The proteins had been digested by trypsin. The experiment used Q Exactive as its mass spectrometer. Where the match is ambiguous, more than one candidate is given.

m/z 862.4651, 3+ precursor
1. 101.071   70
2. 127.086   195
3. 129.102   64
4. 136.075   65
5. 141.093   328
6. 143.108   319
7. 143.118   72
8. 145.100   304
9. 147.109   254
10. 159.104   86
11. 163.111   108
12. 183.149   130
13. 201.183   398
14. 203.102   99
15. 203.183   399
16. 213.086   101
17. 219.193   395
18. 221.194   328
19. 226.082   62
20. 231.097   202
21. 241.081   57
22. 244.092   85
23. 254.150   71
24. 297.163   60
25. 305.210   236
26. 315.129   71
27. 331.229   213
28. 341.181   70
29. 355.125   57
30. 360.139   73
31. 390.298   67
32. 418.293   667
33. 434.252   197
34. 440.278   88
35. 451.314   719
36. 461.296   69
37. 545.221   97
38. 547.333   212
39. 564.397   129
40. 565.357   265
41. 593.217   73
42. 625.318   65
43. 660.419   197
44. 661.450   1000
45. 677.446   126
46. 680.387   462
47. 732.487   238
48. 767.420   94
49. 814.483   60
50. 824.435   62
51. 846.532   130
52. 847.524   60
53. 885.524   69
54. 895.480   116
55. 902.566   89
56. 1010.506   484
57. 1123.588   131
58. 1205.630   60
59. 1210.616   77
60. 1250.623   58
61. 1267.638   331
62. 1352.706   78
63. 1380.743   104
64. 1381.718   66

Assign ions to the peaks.
m/z 451.314: y1+ +K[+304.2054]
m/z 564.397: y2+ +L
m/z 661.450: y3+ +P
m/z 331.229: y3++
m/z 732.487: y4+ +A
m/z 846.532: y5+ +N
m/z 418.293: b1+ +[+304.2054]-I
m/z 565.357: b2+ +F
m/z 680.387: b3+ +N[+0.9840]
m/z 767.420: b4+ +S
m/z 824.435: b5+ +G
m/z 895.480: b6+ +A
m/z 1010.506: b7+ +D
m/z 1123.588: b8+ +L
m/z 1210.616: b9+ +S
m/z 1267.638: b10+ +G
m/z 1250.623: b10-NH3+
m/z 390.298: a1+
m/z 203.102: int. TE-CO
m/z 213.086: int. TE-H2O
m/z 226.082: int. EN-H2O
m/z 231.097: int. TE
m/z 244.092: int. EN
m/z 315.129: int. ENA
m/z 360.139: int. TEE
m/z 305.210: whole tag

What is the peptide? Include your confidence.
[+304.2054]-IFN[+0.9840]SGADLSGITEENAPLK[+304.2054] - 99%